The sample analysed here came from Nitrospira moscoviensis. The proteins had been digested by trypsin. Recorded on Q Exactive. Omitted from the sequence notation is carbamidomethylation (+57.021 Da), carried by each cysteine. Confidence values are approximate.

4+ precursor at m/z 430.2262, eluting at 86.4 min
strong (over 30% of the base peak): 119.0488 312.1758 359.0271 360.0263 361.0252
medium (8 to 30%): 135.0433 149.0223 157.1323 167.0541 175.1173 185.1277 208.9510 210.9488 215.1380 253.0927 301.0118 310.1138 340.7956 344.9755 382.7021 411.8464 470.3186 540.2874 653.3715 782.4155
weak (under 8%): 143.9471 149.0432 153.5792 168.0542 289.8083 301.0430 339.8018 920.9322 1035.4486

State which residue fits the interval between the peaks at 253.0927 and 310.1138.
The peaks are 57.0211 apart, matching glycine (G) with residue mass 57.0215.

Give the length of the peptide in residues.
A total of 15 residues.

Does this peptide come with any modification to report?
No, nothing to report.

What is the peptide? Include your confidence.
DHGLDTLALELLDHR, 99%

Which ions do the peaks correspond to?
175.12 is y1, 253.09 is b2, 310.11 is b3, 312.18 is y2, 382.70 is y6-H2O^2, 540.29 is y4, 653.37 is y5, 782.42 is y6